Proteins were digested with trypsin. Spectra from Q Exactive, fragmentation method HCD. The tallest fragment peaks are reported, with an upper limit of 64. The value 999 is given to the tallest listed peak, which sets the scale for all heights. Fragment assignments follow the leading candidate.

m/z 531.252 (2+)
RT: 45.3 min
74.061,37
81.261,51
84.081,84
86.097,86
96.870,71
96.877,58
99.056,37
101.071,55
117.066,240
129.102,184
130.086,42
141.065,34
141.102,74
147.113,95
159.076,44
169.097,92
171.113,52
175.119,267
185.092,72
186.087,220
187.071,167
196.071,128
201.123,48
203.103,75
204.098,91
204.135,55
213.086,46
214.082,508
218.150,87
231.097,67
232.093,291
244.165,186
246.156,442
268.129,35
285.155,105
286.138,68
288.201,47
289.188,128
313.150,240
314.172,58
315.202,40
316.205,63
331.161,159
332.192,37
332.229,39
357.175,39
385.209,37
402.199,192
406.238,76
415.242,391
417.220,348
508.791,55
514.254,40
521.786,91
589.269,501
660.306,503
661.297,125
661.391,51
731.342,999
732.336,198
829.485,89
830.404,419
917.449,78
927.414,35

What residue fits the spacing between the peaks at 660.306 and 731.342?
The residue matching the gap of 71.036 is alanine (A), residue mass 71.037.

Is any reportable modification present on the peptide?
Yes. What should be reported: carbamidomethylation on the N-terminus.

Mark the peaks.
  175.119 y1 +R
  417.220 y4 +GAN
  589.269 y6 +GD
  660.306 y7 +A
  731.342 y8 +A
  830.404 y9 +V
  917.449 y10 +S
  232.093 b2 +[Carbamidomethyl]-SS
  331.161 b3 +V
  402.199 b4 +A
  214.082 b2-H2O
  313.150 b3-H2O
  117.066 a1
  204.098 a2
  171.113 internal-VA
  186.087 internal-AN

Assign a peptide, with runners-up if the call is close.
[Carbamidomethyl]-SSVAAGDGANR
ID confidence: probable

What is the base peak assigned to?
m/z 731.342 is assigned as y8, that is, the last 8 residues (AAGDGANR), charge 1+.